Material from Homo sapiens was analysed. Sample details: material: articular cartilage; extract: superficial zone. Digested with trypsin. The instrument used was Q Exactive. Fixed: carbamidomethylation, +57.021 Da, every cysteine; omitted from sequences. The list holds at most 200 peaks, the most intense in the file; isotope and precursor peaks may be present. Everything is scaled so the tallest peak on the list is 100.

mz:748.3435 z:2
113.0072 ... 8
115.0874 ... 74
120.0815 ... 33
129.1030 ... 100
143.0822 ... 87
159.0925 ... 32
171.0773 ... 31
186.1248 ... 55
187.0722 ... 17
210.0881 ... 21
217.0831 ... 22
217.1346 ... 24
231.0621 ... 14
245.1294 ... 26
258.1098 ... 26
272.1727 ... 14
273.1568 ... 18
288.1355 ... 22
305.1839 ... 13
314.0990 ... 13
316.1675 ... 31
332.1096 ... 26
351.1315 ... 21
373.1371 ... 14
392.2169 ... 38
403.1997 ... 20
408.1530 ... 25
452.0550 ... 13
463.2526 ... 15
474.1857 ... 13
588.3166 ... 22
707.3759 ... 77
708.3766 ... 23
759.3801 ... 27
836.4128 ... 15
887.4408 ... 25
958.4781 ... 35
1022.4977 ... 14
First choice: AADDTWEPFASGKT, 99%
Modifications: none; Precursor mass error: +6.5 ppm; Explained intensity: 71%; Bond coverage: 9 of 13; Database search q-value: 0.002; Peptide ends: one end was not made by the enzyme
Peak labels: 115.0874: a2 | 120.0815: Imm-F | 143.0822: b2 | 159.0925: Imm-W | 186.1248: internal-GK | 187.0722: internal-AD | 217.0831: internal-DT | 217.1346: internal-PF-CO | 231.0621: internal-DD | 245.1294: internal-PF | 258.1098: b3 | 273.1568: internal-SGK | 288.1355: internal-TW | 305.1839: y3 | 314.0990: internal-DDT-H2O | 316.1675: internal-PFA | 332.1096: internal-DDT | 373.1371: b4 | 392.2169: y4 | 403.1997: internal-PFAS | 463.2526: y5 | 474.1857: b5 | 588.3166: internal-PFASGK | 707.3759: y7 | 708.3766: y7 isotope | 836.4128: y8 | 1022.4977: y9